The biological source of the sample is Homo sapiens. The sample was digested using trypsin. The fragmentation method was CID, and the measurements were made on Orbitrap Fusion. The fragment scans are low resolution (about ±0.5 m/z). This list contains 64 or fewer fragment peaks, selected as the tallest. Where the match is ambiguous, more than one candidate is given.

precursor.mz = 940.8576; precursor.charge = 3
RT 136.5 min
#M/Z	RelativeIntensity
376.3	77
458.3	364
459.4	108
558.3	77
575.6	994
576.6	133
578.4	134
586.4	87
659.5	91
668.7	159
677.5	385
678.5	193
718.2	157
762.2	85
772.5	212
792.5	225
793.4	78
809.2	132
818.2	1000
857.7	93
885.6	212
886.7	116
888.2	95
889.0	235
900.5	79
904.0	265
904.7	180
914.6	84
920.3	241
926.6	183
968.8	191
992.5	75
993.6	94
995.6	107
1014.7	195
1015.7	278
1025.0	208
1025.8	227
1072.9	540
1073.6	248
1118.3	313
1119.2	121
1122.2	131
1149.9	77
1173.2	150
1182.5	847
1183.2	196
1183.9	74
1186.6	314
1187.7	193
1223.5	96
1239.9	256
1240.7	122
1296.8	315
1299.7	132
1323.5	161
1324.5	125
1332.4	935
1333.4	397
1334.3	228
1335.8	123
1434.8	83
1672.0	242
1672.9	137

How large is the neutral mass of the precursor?
Mass (neutral) 2819.551 Da, computed as (m/z − 1.00728) × 3.

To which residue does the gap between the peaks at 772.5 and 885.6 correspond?
Subtraction gives 113.1, which matches the residue mass of leucine or isoleucine (L/I) (113.1).

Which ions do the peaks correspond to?
818.2: y11++, 575.6: y6++, 1182.5: y18++, 1072.9: b16++, 677.5: y4, 458.3: b2, 1186.6: b9, 1118.3: y16++, 904.0: y13++, 1239.9: y19++, 1672.0: b14, 792.5: y5, 772.5: b5, 885.6: b6, 1025.0: y15++, 1014.7: b7, 678.5: y4 iso1, 1187.7: b9 iso1, 968.8: y14++, 668.7: y8++, 718.2: y9++, 1672.9: b14 iso1, 578.4: y3, 1299.7: b10, 809.2: y11-H2O++, 1122.2: b17++, 1335.8: y8, 886.7: b6 iso1, 459.4: b2 iso1, 1223.5: b19++, 659.5: y4-H2O or y8-H2O++, 586.4: b4, 1434.8: y9, 793.4: y5 iso1, 558.3: a4, 376.3: y1, 1149.9: y6

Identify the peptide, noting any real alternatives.
[TMT6plex]-LDGAWLEGDLSVADK[TMT6plex]DVTTK[TMT6plex]
Conf.: secure

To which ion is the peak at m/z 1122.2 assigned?
Identity of m/z 1122.2: b17++ - the first 17 residues (LDGAWLEGDLSVADKDV), charge 2+.

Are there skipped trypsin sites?
Total missed: 1 (after K15).

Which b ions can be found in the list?
b2, b4, b5, b6, b7, b9, b10, b14, b16, b17 and b19.

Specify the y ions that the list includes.
y1, y3, y4, y5, y6, y8, y9, y11, y13, y14, y15, y16, y18 and y19.